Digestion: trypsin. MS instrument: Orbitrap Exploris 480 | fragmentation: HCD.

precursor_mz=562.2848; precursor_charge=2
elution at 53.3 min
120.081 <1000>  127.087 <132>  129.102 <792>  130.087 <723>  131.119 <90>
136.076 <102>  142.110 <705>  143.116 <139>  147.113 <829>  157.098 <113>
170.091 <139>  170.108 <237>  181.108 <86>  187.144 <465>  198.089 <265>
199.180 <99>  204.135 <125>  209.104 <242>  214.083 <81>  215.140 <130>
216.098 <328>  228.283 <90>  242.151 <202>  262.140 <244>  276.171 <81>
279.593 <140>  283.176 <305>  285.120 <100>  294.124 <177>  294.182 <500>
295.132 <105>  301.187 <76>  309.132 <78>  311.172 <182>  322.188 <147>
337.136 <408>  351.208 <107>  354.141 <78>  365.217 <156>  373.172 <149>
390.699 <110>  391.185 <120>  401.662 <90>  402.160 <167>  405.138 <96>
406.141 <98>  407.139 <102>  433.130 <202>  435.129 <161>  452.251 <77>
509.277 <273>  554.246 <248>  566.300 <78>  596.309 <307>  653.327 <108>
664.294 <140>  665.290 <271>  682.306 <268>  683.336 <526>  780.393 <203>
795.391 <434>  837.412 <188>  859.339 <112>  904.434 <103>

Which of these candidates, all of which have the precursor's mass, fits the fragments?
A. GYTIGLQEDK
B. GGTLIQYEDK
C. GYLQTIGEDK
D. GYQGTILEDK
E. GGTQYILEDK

The answer is B, GGTLIQYEDK. Matched b and y ions per candidate: 4 for A, 7 for B, 4 for C, 4 for D and 4 for E.

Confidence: very high
What each peak is: 129.102 is y1-H2O | 130.087 is y1-NH3 | 136.076 is Imm-Y | 147.113 is y1 | 198.089 is b3-H2O | 216.098 is b3 | 262.140 is y2 | 311.172 is b4-H2O | 373.172 is y3-H2O | 391.185 is y3 | 554.246 is y4 | 664.294 is y5-H2O | 682.306 is y5 | 795.391 is y6